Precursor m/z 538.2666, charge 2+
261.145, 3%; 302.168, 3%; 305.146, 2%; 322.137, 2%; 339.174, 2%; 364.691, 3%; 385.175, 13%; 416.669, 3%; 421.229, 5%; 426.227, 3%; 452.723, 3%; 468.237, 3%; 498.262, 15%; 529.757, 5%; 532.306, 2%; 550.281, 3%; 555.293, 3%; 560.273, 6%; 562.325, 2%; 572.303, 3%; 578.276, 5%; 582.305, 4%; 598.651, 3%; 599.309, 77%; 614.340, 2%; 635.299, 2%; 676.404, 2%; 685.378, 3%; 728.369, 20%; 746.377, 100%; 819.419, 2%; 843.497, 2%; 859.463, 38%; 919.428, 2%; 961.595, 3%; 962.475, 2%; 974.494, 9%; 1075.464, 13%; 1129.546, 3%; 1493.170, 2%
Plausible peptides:
1. TDIFTLGATH - 99%
Mods: none
Theoretical neutral mass: 1074.5346 Da
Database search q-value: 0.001
Taxon: Periconia digitata
Precursor neutral mass: 1074.519 Da
Stretches of unproven order: G7-A8, T9-H10
Annotated peaks:
746.377	y7
599.309	y6
859.463	y8
728.369	y7-H2O
498.262	y5
385.175	y4
974.494	y9
560.273	b5-H2O
578.276	b5
529.757	parent-NH3++
421.229	y8-H2O++
364.691	y7-H2O++
302.168	a3
550.281	a5
819.419	b8

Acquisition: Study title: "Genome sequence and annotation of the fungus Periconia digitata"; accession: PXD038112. Organism(s): Periconia digitata. Sample details: strain: Y3 (CNCM I-4278); material: mycelium. For digestion, trypsin was used. Mass spectrometer used: timsTOF Pro.